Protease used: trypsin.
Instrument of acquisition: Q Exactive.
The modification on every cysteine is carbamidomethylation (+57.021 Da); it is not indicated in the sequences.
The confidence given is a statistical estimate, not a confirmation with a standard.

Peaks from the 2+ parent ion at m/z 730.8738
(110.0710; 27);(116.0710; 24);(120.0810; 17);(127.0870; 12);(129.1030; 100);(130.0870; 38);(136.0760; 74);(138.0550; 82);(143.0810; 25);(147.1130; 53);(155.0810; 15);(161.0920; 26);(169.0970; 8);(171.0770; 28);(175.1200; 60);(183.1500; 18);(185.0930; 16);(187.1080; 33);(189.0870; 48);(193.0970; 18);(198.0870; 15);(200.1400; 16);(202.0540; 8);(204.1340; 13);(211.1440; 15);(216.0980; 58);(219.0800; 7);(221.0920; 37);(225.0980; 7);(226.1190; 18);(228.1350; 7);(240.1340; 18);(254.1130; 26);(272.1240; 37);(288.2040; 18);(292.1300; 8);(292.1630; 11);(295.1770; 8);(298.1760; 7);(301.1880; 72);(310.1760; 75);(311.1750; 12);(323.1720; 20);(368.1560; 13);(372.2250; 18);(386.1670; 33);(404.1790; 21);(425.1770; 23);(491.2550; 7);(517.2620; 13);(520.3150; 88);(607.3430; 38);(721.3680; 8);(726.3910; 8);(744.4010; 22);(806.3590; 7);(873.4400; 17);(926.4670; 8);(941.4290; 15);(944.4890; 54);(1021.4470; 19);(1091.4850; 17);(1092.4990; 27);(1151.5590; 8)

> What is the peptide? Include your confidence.
STTNIAEHSPIYK
P(correct): 0.99

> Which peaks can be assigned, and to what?
y1 at 147.1130 | y2 at 310.1760 | y4 at 520.3150 | y5 at 607.3430 | y6 at 744.4010 | y7 at 873.4400 | y8 at 944.4890 | b2 at 189.0870 | b4 at 404.1790 | b5 at 517.2620 | b9 at 941.4290 | b11 at 1151.5590 | y1-H2O at 129.1030 | y1-NH3 at 130.0870 | y2-H2O at 292.1630 | y6-H2O at 726.3910 | y8-H2O at 926.4670 | b2-H2O at 171.0770 | b3-H2O at 272.1240 | b4-H2O at 386.1670 | b10-NH3 at 1021.4470 | a2 at 161.0920 | int(PI-CO) at 183.1500 | int(SP) at 185.0930 | int(TN-H2O) at 198.0870 | int(NI-CO) at 200.1400 | int(PI) at 211.1440 | int(TN) at 216.0980 | int(HS) at 225.0980 | int(NI) at 228.1350 | int(SPI) at 298.1760 | int(AEHS) at 425.1770 | H immonium at 110.0710 | Y immonium at 136.0760

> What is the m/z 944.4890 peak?
The identity of the m/z 944.4890 peak is y8: the last 8 residues (AEHSPIYK), charge 1+.

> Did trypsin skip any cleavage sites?
None were missed.

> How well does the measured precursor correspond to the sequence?
m/z calculated: 730.8726. Resulting error: +1.6 ppm.

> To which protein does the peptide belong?
glucokinase (NCU00575, Q7SF75), residues 581 to 593.